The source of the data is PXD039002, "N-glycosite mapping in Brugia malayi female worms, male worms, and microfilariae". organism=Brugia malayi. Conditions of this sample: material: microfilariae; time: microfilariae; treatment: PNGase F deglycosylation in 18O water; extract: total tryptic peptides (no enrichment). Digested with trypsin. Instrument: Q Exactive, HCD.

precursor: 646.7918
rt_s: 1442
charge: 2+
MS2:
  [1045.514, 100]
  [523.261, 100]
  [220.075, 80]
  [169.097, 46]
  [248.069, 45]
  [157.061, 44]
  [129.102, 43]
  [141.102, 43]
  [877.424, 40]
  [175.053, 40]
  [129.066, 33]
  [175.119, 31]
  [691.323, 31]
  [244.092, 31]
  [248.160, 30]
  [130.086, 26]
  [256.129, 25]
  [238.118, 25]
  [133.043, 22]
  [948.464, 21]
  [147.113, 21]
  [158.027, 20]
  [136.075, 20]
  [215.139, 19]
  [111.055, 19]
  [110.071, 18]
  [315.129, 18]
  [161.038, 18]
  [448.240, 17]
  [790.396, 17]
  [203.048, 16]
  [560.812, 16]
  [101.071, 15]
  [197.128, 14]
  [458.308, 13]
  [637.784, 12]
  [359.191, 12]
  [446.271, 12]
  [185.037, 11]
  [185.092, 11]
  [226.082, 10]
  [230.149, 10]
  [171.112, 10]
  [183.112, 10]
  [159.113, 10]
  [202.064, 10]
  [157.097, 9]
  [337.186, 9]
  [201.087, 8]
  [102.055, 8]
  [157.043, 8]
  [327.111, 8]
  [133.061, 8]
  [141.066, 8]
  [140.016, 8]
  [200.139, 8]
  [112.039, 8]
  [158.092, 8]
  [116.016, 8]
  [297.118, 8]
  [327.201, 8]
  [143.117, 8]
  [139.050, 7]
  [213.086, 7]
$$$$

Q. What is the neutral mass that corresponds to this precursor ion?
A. The value is 1291.569 Da, the product of (m/z − 1.00728) and 2.

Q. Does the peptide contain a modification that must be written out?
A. Yes, the peptide carries carbamidomethylation on C1.

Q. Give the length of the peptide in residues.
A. Residues: 12.

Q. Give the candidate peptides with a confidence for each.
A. C(cam)SPASVNEAETK [0.99]

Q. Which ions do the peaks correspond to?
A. 102.055 is immonium E, 129.102 is y1-H2O, 130.086 is y1-NH3, 133.043 is a1, 141.102 is PA-CO internal, 147.113 is y1, 157.097 is SP-CO internal, 169.097 is PA internal, 185.092 is SP internal, 201.087 is EA internal, 220.075 is a2, 226.082 is NE-H2O internal, 230.149 is y2-H2O, 238.118 is SPA-H2O internal, 244.092 is NE internal, 248.069 is b2, 248.160 is y2, 256.129 is SPA internal, 297.118 is NEA-H2O internal, 315.129 is NEA internal, 327.111 is b3-H2O, 359.191 is y3-H2O, 448.240 is y4, 523.261 is y10²⁺, 637.784 is p-H2O²⁺, 691.323 is y6, 790.396 is y7, 877.424 is y8, 948.464 is y9, 1045.514 is y10